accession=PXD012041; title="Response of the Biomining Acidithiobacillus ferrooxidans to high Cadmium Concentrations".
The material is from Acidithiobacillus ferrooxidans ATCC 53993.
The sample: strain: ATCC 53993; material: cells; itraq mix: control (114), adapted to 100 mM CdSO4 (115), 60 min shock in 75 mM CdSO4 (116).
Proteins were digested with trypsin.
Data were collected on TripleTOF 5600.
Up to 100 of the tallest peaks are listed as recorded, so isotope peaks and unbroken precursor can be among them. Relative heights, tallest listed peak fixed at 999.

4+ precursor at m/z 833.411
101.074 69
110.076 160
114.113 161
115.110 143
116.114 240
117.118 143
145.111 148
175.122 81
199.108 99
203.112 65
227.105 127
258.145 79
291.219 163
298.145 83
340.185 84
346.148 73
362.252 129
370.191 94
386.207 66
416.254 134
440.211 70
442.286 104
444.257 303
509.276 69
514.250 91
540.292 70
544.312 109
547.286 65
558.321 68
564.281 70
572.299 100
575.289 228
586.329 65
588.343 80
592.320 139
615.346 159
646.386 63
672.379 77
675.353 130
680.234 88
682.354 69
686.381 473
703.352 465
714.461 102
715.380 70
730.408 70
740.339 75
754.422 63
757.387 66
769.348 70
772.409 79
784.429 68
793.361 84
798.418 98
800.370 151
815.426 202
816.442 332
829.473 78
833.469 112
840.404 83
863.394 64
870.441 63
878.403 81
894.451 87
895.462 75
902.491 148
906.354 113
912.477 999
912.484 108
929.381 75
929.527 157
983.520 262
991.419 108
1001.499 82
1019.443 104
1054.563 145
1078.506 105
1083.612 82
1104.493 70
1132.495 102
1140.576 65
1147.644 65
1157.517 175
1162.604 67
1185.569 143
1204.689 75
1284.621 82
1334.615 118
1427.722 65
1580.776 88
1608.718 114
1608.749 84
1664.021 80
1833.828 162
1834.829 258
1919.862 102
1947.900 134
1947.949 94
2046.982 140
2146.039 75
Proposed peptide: (itraq4)-VAEMQLLC(mmts)QQHHPELVVMAAPEAAQQLR, 99%
Modified residues: an iTRAQ 4-plex tag on the N-terminus and methylthio (MMTS) blocking on C8
Elemental formula: C140[13C]3H236N41[15N]O41S4
Calculated monoisotopic mass: 3329.6627 Da
Protein match: 1-deoxy-D-xylulose 5-phosphate reductoisomerase (dxr, B5EQQ4)
Location: 40-67
Order not shown by the fragments: V1-E3, P13-E14, Q26-L27
Annotation: 175.122 [y1]; 416.254 [y3]; 544.312 [y4]; 615.346 [y5]; 686.381 [y6]; 815.426 [y7]; 912.484 [y8]; 983.520 [y9]; 1054.563 [y10]; 1185.569 [y11]; 444.257 [b3]; 575.289 [b4]; 703.352 [b5]; 816.442 [b6]; 929.527 [b7]; 1078.506 [b8]; 1334.615 [b10]; 1608.749 [b12]; 1834.829 [b14]; 1947.949 [b15]; 2046.982 [b16]; 2146.039 [b17]; 798.418 [b6-H2O]; 675.353 [a5]; 340.185 [int. PEL]; 114.113 [reporter]; 115.110 [reporter]; 116.114 [reporter]; 117.118 [reporter]